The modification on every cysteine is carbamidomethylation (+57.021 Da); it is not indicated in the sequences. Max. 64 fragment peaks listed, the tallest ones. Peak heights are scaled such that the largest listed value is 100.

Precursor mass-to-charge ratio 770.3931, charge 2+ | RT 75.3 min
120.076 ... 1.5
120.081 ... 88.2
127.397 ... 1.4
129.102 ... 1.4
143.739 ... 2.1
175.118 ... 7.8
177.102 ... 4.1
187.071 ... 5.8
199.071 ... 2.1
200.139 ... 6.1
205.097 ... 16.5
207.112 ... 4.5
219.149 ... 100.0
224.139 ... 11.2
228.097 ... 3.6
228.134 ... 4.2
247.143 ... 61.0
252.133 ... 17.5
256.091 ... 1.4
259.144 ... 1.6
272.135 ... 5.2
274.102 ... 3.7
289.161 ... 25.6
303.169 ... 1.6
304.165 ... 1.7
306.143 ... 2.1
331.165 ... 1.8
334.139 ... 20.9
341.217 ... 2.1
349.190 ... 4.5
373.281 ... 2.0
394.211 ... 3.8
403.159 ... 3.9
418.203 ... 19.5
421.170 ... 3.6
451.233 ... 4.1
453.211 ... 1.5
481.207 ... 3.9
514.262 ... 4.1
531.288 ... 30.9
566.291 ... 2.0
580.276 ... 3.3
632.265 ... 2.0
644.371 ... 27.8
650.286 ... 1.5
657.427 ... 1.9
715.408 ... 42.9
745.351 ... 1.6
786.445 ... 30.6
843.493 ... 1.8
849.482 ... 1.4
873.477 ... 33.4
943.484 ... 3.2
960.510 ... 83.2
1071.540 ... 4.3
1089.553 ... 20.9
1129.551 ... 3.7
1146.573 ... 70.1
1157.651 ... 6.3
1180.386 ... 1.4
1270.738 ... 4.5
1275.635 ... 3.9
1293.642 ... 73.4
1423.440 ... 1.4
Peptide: FVFGESSAALLENR (99%)
Modified residues: none; Molecular formula: C69H106N18O22; Monoisotopic mass: 1538.7729 Da; Error: -0.8 ppm; From protein: Dolichyl-diphosphooligosaccharide--protein glycosyltransferase subunit WBP1 (WBP1, P33767); Position in protein: 172-185
Peak identities:
120.076 ... 1.5 [?]
120.081 ... 88.2 [imm. F]
127.397 ... 1.4 [?]
129.102 ... 1.4 [?]
143.739 ... 2.1 [?]
175.118 ... 7.8 [y1]
177.102 ... 4.1 [int(FG-CO)]
187.071 ... 5.8 [int(GE)]
199.071 ... 2.1 [?]
200.139 ... 6.1 [?]
205.097 ... 16.5 [int(FG)]
207.112 ... 4.5 [?]
219.149 ... 100.0 [a2]
224.139 ... 11.2 [?]
228.097 ... 3.6 [?]
228.134 ... 4.2 [?]
247.143 ... 61.0 [b2]
252.133 ... 17.5 [?]
256.091 ... 1.4 [int(GES-H2O)]
259.144 ... 1.6 [?]
272.135 ... 5.2 [y2-NH3]
274.102 ... 3.7 [int(GES)]
289.161 ... 25.6 [y2]
303.169 ... 1.6 [?]
304.165 ... 1.7 [int(VFG)]
306.143 ... 2.1 [?]
331.165 ... 1.8 [?]
334.139 ... 20.9 [int(FGE)]
341.217 ... 2.1 [?]
349.190 ... 4.5 [?]
373.281 ... 2.0 [?]
394.211 ... 3.8 [b3]
403.159 ... 3.9 [?]
418.203 ... 19.5 [y3]
421.170 ... 3.6 [int(FGES)]
451.233 ... 4.1 [b4]
453.211 ... 1.5 [?]
481.207 ... 3.9 [?]
514.262 ... 4.1 [y4-NH3]
531.288 ... 30.9 [y4]
566.291 ... 2.0 [?]
580.276 ... 3.3 [b5]
632.265 ... 2.0 [?]
644.371 ... 27.8 [y5]
650.286 ... 1.5 [?]
657.427 ... 1.9 [?]
715.408 ... 42.9 [y6]
745.351 ... 1.6 [?]
786.445 ... 30.6 [y7]
843.493 ... 1.8 [?]
849.482 ... 1.4 [?]
873.477 ... 33.4 [y8]
943.484 ... 3.2 [y9-NH3]
960.510 ... 83.2 [y9]
1071.540 ... 4.3 [y10-H2O]
1089.553 ... 20.9 [y10]
1129.551 ... 3.7 [y11-NH3]
1146.573 ... 70.1 [y11]
1157.651 ... 6.3 [?]
1180.386 ... 1.4 [?]
1270.738 ... 4.5 [?]
1275.635 ... 3.9 [y12-H2O]
1293.642 ... 73.4 [y12]
1423.440 ... 1.4 [?]

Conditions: Derived from Saccharomyces cerevisiae. Conditions of this sample: strain: BY4742 derivative; material: purified oligosaccharyltransferase complex; genotype: OST3 complex only (ost6 deletion, OST3 overexpression, OST4-1D4 tag); extract: tryptic peptides, EndoH deglycosylated. Enzymatic digestion was performed using trypsin. Recorded with HCD fragmentation (instrument: Q Exactive).